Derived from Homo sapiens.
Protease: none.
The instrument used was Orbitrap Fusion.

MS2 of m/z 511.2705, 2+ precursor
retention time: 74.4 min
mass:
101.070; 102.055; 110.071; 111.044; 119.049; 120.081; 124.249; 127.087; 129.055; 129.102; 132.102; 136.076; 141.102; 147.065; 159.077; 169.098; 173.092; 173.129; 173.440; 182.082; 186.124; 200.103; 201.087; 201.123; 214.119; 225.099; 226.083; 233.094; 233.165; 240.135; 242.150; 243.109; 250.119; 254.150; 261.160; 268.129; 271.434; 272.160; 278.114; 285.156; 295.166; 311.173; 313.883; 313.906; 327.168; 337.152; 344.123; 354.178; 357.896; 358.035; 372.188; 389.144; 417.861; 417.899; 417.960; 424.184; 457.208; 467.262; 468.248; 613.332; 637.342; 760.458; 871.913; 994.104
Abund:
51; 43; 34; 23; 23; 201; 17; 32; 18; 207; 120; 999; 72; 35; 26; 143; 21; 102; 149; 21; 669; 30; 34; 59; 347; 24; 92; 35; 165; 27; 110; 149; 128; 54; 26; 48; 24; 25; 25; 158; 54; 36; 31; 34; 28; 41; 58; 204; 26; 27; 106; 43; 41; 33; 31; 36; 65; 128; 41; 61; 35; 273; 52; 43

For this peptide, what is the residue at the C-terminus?
Leucine or isoleucine, symbol L/I.

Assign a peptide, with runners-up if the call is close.
NVASIQNYL
Conf.: 0.99
Runners-up: none

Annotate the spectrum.
136.076 is immonium Y | 186.124 is a2 | 214.119 is b2 | 354.178 is b4-H2O | 285.156 is b3 | 243.109 is internal QN | 250.119 is internal NY-CO | 467.262 is b5-H2O | 132.102 is y1 | 242.150 is internal IQ | 372.188 is b4 | 173.129 is internal SI-CO | 613.332 is b6 | 201.123 is internal SI | 295.166 is y2 | 254.150 is internal ASI-H2O | 101.070 is immonium Q | 268.129 is b3-NH3 | 468.248 is b5-NH3 | 159.077 is internal AS | 278.114 is internal NY | 272.160 is internal ASI

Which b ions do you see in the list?
b2, b3, b4 and b6.